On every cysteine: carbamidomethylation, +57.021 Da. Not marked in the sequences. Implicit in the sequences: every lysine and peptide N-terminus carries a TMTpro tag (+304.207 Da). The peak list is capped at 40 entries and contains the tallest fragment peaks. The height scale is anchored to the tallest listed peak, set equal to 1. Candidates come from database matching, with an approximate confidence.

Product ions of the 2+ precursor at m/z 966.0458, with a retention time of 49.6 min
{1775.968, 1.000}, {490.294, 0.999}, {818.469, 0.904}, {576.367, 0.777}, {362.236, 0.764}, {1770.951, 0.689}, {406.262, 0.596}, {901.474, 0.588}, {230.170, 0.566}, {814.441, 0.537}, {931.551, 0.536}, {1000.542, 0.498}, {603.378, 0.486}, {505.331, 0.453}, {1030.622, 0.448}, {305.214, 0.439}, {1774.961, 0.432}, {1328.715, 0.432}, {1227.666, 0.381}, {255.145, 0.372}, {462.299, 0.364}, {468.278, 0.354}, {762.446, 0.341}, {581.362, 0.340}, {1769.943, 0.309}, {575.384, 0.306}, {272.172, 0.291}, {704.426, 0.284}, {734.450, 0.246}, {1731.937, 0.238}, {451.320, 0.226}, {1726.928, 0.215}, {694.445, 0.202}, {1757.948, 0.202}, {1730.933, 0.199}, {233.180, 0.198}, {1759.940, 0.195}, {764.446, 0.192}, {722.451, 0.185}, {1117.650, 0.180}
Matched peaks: y2-NH3+ at 255.15 | y2+ at 272.17 | intact tag at 305.21 | b1+ at 362.24 | a2+ at 462.30 | b2+ at 490.29 | a3+ at 575.38 | b3+ at 603.38 | b4+ at 704.43 | y8+ at 814.44 | b5+ at 818.47 | y9+ at 901.47 | b6+ at 931.55 | y10+ at 1000.54 | b7+ at 1030.62 | b8+ at 1117.65 | y12+ at 1227.67 | y13+ at 1328.72
Candidate: GQLTNIVSPTAATTPR
Estimated probability: 0.99
Formula: C77[13C]7H144N22[15N]2O27
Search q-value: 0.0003

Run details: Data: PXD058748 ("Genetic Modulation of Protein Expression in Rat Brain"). The biological material was derived from Rattus norvegicus. Sample details: material: whole brain. The protein sample was treated with trypsin for digestion. Recorded with HCD fragmentation (instrument: Orbitrap Fusion).